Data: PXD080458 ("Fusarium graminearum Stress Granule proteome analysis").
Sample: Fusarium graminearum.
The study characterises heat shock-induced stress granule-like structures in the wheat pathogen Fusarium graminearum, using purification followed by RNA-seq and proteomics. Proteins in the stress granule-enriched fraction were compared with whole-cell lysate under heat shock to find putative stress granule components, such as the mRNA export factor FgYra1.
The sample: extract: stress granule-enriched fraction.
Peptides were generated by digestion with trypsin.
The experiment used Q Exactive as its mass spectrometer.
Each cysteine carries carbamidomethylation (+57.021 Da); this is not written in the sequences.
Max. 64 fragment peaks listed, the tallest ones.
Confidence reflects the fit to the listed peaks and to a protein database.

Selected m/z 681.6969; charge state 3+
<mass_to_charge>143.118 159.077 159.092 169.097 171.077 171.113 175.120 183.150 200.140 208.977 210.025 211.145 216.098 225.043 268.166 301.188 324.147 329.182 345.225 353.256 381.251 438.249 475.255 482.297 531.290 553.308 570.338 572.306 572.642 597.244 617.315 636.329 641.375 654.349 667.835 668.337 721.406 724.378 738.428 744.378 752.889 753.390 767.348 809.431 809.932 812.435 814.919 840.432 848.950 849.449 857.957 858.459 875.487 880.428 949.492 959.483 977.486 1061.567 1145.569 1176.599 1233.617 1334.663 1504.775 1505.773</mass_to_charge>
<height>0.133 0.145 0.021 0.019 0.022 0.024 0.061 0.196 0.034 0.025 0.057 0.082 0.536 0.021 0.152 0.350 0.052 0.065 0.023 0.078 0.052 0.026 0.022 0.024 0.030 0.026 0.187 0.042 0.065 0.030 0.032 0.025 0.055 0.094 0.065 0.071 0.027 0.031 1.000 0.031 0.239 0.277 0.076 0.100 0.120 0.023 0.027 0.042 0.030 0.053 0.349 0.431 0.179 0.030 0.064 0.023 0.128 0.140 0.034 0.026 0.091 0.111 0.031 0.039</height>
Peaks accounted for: 738.428: y7 | 216.098: b3 | 858.459: y8-NH3 | 301.188: a4 | 857.957: y16^2 | 753.390: y14^2 M+1 | 752.889: y14^2 | 183.150: internal IP-CO | 570.338: y5 | 875.487: y8 | 268.166: internal GIP | 159.077: b2 | 1061.567: y9 | 143.118: internal GI-CO | 809.932: y15^2 M+1 | 1334.663: y12 | 809.431: y15^2 | 1233.617: y11 | 211.145: internal IP | 668.337: y12^2 M+1 | 329.182: b4 | 667.835: y12^2 | 175.120: y1 | 641.375: y6 | 849.449: y16-NH3^2 | 324.147: internal WH | 381.251: internal GIPL | 1505.773: y14 M+1 | 617.315: y11^2 | 1504.775: y14 | 724.378: y13^2 | 744.378: y14-NH3^2 | 848.950: y16-H2O^2 | 531.290: y9^2 | 721.406: y7-NH3 | 553.308: y5-NH3 | 1176.599: y10 | 438.249: y8^2 | 482.297: internal PLGLT | 171.113: internal GI | 345.225: y3 | 159.092: imm(W) | 169.097: internal PA
Candidates: {"TGGIPLGLTGDWHPAPQGLR": "99%"}
Mods: none; Chemical formula: C92H143N27O26; Monoisotopic mass: 2042.0698 Da; Matched intensity: 86%; Backbone bonds with an ion: 16 of 19; Neutral mass: 2042.069 Da; Order not shown by the fragments: T1-G2, P16-Q17, G18-L19